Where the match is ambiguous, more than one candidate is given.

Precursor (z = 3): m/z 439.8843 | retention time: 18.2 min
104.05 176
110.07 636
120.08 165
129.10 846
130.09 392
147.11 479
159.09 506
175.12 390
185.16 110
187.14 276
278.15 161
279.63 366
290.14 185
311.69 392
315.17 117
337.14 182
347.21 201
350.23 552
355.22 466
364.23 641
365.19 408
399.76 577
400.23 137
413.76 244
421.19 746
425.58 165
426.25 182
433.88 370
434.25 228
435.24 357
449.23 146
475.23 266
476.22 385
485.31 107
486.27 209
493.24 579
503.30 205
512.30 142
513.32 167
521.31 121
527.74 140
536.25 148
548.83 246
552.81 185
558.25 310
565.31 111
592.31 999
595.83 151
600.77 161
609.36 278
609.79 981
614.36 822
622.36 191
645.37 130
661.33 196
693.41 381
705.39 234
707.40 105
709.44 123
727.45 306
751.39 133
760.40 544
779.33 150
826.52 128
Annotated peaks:
175.12,y1
290.14,y2
421.19,y3
558.25,y4
279.63,y4(2+)
337.14,y5(2+)
609.79,y9(2+)
645.37,b5
760.40,b6
449.23,b7(2+)
527.74,y8-17(2+)
433.88,p-18(3+)
104.05,M immonium
110.07,H immonium
120.08,F immonium
Candidate sequences:
1. VFRLEDHMDR - 99%
Elemental formula: C56H88N18O17S; Calculated monoisotopic mass: 1316.6296 Da; Explained intensity: 27%; Stretches of unproven order: F2-E5
Looks chimeric with: TLRDKLVQSMK (3+), giving y1 147.11, y2 278.15, y3 365.19, b4 486.27, y4 493.24, y5 592.31, b5 614.36, y6 705.39, b6 727.45, b7 826.52

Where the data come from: This one is from Akkermansia muciniphila ATCC BAA-835. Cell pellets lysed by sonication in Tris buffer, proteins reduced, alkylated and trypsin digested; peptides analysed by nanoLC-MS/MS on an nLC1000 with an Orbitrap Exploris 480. Sample details: strain: MucT (ATCC BAA-835); material: cells; medium: basal medium; treatment: vehicle control; time: 12 h. The proteins were cleaved with trypsin. Fragment spectra were generated by HCD and measured on Orbitrap Exploris 480.